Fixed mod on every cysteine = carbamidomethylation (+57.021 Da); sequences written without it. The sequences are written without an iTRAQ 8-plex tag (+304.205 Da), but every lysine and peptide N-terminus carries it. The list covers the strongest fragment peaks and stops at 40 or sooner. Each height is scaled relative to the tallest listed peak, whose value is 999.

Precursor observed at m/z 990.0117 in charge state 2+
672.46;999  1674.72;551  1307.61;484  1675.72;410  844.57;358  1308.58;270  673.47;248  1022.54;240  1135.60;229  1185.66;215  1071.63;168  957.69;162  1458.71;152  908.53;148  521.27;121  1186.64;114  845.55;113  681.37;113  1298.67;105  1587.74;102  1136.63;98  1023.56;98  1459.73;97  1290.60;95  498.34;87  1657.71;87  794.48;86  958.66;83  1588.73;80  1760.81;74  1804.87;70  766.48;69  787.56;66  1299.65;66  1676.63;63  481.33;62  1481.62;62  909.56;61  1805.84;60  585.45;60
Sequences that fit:
1. SECLNNIGDSSPLIR | near certain
Modified residues: only the fixed ones
Backbone bonds with an ion: 12 of 14
Explained peaks: y4 at 498.34 | y5 at 585.45 | y6 at 672.46 | y7 at 787.56 | y8 at 844.57 | y9 at 957.69 | y10 at 1071.63 | y11 at 1185.66 | y12 at 1298.67 | y13 at 1458.71 | y14 at 1587.74 | b2 at 521.27 | b3 at 681.37 | b4 at 794.48 | b5 at 908.53 | b6 at 1022.54 | b7 at 1135.60 | b9 at 1307.61 | b11 at 1481.62 | b14 at 1804.87 | y4-NH3 at 481.33 | b9-NH3 at 1290.60 | a4 at 766.48 | y6 13C at 673.47 | y8 13C at 845.55 | b5 13C at 909.56 | y9 13C at 958.66 | b6 13C at 1023.56 | b7 13C at 1136.63 | y11 13C at 1186.64 | y12 13C at 1299.65 | b9 13C at 1308.58 | y13 13C at 1459.73 | y14 13C at 1588.73 | b14 13C at 1805.84

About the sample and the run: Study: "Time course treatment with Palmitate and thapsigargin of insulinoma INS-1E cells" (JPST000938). The sample comes from Rattus rattus. Sample details: material: INS-1E insulinoma cells; strain: INS-1E. The protease used was trypsin. Instrument: LTQ Orbitrap Velos (fragmentation by CID). Expect fragment mass errors of up to 0.5 m/z.